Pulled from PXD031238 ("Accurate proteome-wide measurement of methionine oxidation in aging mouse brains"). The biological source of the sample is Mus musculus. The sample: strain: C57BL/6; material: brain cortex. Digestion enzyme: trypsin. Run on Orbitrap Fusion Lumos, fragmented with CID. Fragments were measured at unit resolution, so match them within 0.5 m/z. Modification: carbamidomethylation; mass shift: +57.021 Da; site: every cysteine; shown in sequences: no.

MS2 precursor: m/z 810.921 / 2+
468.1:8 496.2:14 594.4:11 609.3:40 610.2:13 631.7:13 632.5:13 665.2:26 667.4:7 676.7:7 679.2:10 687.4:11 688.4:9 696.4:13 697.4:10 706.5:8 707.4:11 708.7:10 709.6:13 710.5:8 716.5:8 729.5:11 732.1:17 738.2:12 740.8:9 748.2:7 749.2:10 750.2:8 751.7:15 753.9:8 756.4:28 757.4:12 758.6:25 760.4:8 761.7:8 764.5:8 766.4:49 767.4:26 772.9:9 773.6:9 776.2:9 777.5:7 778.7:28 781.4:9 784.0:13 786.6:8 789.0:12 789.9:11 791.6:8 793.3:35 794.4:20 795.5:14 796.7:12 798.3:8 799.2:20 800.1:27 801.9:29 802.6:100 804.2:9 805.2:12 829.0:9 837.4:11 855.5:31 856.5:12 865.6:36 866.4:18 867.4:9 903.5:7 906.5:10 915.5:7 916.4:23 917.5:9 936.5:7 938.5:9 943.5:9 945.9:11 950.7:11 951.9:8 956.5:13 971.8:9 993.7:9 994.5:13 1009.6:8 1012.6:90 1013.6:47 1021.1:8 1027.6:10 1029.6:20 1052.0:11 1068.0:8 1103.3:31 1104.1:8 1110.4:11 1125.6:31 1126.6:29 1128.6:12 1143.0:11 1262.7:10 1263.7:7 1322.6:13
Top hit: SAAEHLFVTATQFAK [0.99]
Modified residues: none
Molecular formula: C74H113N19O22
Calculated monoisotopic mass: 1619.8308 Da
Share of listed intensity explained: 37%
Backbone bonds with an ion: 9 of 14
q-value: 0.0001
Protein's organism: Mus musculus
Neutral mass: 1619.827 Da
Labelled peaks: 496.2 -> b5 | 594.4 -> y5 | 609.3 -> b6 | 610.2 -> b6 isotope | 696.4 -> y12²⁺ | 756.4 -> b7 | 757.4 -> b7 isotope | 766.4 -> y7 | 767.4 -> y7 isotope | 801.9 -> precursor-H2O²⁺ | 837.4 -> b8-H2O | 855.5 -> b8 | 856.5 -> b8 isotope | 865.6 -> y8 | 866.4 -> y8 isotope | 956.5 -> b9 | 994.5 -> y9-H2O | 1009.6 -> b10-H2O | 1012.6 -> y9 | 1013.6 -> y9 isotope | 1027.6 -> b10 | 1125.6 -> y10 | 1128.6 -> b11 | 1262.7 -> y11 | 1263.7 -> y11 isotope